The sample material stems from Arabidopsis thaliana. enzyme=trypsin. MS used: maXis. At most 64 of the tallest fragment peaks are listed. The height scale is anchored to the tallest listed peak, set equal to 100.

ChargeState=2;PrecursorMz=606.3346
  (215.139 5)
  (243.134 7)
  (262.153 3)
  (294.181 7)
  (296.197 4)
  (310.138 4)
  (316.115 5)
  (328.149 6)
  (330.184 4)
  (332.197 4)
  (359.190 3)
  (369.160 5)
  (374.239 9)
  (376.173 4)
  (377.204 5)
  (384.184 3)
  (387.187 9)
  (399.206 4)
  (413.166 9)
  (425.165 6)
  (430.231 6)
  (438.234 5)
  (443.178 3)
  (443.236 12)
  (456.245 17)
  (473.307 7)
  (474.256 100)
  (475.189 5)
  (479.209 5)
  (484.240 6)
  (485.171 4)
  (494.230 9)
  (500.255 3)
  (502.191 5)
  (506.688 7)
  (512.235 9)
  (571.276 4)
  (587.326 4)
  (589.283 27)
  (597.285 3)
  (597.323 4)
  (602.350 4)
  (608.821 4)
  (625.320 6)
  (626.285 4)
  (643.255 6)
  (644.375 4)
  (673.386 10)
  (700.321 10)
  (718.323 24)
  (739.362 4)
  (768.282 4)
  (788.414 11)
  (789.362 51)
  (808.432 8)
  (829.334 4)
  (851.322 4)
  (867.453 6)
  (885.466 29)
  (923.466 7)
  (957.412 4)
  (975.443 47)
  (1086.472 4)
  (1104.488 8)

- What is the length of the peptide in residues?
  11 residues long.

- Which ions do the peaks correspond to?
    374.24 y3 +LNK
  473.31 y4 +V
  602.35 y5 +E
  673.39 y6 +A
  788.41 y7 +N[Deamidated]
  885.47 y8 +P
  443.24 y8 2+
  500.26 y9 2+ +N
  739.36 b7
  867.45 y8-H2O
  597.32 p-H2O 2+

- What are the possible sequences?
  VLNPN[Deamidated]AEVLNK
Match confidence: almost certain, 99%
Alternatives: none

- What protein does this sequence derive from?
  T-complex protein 1 subunit zeta 1 (CCT6A, Q9M888), residues 5 to 15 (not unique: other genes encoding it, 3).

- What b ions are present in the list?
  b7.

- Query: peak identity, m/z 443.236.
  The peak at m/z 443.236 comes from y8 2+, that is, the last 8 residues (PNAEVLNK), charge 2+.

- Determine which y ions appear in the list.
  y3, y4, y5, y6, y7, y8 and y9.